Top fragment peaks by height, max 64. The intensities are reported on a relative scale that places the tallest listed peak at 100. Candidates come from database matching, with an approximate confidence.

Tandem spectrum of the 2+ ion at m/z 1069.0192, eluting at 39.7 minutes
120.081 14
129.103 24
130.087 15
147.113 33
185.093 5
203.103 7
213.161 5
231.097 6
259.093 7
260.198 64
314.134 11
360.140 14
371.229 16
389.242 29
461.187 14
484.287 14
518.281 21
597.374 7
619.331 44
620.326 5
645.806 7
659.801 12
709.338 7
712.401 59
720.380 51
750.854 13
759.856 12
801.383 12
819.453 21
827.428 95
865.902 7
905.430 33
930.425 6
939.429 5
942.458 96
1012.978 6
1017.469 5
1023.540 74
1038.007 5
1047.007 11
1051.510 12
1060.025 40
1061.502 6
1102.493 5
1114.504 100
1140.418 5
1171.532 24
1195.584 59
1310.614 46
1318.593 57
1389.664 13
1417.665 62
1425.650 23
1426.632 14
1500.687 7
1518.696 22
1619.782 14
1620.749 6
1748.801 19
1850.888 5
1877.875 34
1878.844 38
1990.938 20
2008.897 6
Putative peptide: IVDRIDN(+0.98)DGDGFVTTEELK, 0.99
Formula: C91H145N23O36; Error: +0.7 ppm; Backbone bonds with an ion: 16 of 18; Source protein: Reticulocalbin-1 (RCN1, Q15293); Position in protein: 87-105; Taxon: Homo sapiens; Observed mass: 2136.024 Da; Order not shown by the fragments: I1-V2, G9-D10
Peak annotations: 147.11 is y(1), 260.20 is y(2), 389.24 is y(3), 518.28 is y(4), 619.33 is y(5), 720.38 is y(6), 819.45 is y(7), 1023.54 is y(9), 1195.58 is y(11), 1310.61 is y(12), 1425.65 is y(13), 905.43 is y(16)^2+, 213.16 is b(2), 484.29 is b(4), 597.37 is b(5), 712.40 is b(6), 827.43 is b(7), 942.46 is b(8), 1114.50 is b(10), 1171.53 is b(11), 1318.59 is b(12), 659.80 is b(12)^2+, 1417.67 is b(13), 709.34 is b(13)^2+, 1518.70 is b(14), 759.86 is b(14)^2+, 1619.78 is b(15), 1748.80 is b(16), 939.43 is b(17)^2+, 1990.94 is b(18), 129.10 is y(1)-H2O, 130.09 is y(1)-NH3, 371.23 is y(3)-H2O, 1500.69 is b(14)-H2O, 750.85 is b(14)-H2O^2+, 801.38 is b(15)-H2O^2+, 865.90 is b(16)-H2O^2+, 930.43 is b(17)-H2O^2+, 1389.66 is a(13), 1060.03 is p-H2O^2+, 185.09 is TT-H2O internal, 203.10 is TT internal, 231.10 is TE internal, 259.09 is EE internal, 360.14 is TEE internal, 461.19 is TTEE internal, 120.08 is imm(F)

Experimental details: In terms of species, the sample is from Homo sapiens. Cleavage enzyme: trypsin. Spectra were acquired by HCD fragmentation.